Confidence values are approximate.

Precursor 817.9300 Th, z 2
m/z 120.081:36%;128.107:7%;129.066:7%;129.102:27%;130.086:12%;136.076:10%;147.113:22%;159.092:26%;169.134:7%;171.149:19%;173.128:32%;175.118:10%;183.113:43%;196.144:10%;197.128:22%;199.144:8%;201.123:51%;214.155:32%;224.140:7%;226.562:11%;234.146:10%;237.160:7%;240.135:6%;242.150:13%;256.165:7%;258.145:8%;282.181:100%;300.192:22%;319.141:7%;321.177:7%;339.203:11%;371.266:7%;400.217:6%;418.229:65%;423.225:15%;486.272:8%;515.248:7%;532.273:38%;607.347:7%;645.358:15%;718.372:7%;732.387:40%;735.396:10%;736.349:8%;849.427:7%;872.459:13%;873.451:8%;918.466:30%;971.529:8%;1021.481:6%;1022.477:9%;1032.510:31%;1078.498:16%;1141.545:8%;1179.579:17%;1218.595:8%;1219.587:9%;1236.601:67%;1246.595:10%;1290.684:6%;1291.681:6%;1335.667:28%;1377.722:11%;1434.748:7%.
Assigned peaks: [(147.11, "y1 +K"), (234.15, "y2 +S"), (321.18, "y3 +S"), (418.23, "y4 +P"), (532.27, "y5 +N"), (645.36, "y6 +I"), (732.39, "y7 +S"), (918.47, "y8 +W"), (1032.51, "y9 +N"), (1179.58, "y10 +F"), (1236.60, "y11 +G"), (1335.67, "y12 +V"), (1434.75, "y13 +V"), (201.12, "b2 +VT"), (300.19, "b3 +V"), (129.10, "y1-H2O"), (130.09, "y1-NH3"), (400.22, "y4-H2O"), (515.25, "y5-NH3"), (1218.60, "y11-H2O"), (183.11, "b2-H2O"), (282.18, "b3-H2O"), (173.13, "a2"), (171.15, "int. VV-CO"), (199.14, "int. VV"), (256.17, "int. VVG"), (319.14, "int. GFN"), (120.08, "imm. F"), (159.09, "imm. W")]
Peptide call: VTVVGFNWSINPSSK (confident)
Calculated monoisotopic mass: 1633.8464 Da
Matched intensity: 69%
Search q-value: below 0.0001
Taxon: Fervidobacterium pennivorans
Observed mass: 1633.845 Da
Peptide ends: one end was not made by the enzyme
Order not shown by the fragments: V1-T2

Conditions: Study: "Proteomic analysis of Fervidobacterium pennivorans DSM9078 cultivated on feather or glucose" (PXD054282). Sample organism: Fervidobacterium pennivorans DSM 9078. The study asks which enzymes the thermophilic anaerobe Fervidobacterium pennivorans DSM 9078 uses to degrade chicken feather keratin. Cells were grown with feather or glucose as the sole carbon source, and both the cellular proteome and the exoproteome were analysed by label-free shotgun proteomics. For digestion, trypsin was used. The peptides were measured on Orbitrap Exploris 480.